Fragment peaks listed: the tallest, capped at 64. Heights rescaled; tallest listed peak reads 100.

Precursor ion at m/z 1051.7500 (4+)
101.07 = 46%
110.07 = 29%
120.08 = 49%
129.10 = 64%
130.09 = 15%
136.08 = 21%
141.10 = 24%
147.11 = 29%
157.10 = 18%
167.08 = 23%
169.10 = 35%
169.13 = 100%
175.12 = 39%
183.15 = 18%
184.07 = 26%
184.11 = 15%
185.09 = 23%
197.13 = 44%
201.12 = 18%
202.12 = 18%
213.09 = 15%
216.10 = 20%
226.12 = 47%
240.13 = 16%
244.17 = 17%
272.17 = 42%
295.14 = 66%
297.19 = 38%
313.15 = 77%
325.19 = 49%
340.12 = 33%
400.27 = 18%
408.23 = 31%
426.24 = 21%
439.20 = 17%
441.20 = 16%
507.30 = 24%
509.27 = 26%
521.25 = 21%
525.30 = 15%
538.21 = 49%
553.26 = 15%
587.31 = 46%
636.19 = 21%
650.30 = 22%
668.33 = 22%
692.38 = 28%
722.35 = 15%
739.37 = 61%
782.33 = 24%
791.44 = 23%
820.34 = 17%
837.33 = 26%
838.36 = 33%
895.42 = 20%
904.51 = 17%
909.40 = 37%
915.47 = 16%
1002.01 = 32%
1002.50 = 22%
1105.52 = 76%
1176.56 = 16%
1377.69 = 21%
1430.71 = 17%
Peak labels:
147.11	y1 +K
521.25	y5
650.30	y6 +E
838.36	y8 +GM
909.40	y9 +A
1105.52	y11 +PV
553.26	y11++
1176.56	y12 +A
1002.50	y19++
837.33	b7
129.10	y1-H2O
130.09	y1-NH3
820.34	y8-H2O
636.19	b5-NH3
668.33	b6-H3PO4
739.37	b7-H3PO4
101.07	a1
226.12	internal-PAG
295.14	internal-PSQ-H2O
313.15	internal-PSQ
325.19	internal-QPV
426.24	internal-PAGVT
509.27	internal-PSQPV
525.30	internal-PAGVTV
Putative IDs:
1. QIS[+79.9663]EDIAPSQPVPAGVTVVTMDDKLELNAPVAGMEGETSK (prob. 0.85)
Mods: phosphorylation on S3
Intensity explained: 44%
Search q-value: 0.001
Precursor neutral mass: 4202.971 Da

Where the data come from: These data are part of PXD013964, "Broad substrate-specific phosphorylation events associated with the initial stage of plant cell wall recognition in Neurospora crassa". Origin (species): Neurospora crassa. Recorded for this sample: strain: FGSC 2489; genotype: wild type; medium: Vogel's salts, pre-grown on 2% sucrose; treatment: D-galacturonic acid + L-rhamnose; dose: 1 mM each; time: 2 minute; extract: IMAC phosphopeptide enrichment. Digestion was done with trypsin. Acquired on Q Exactive.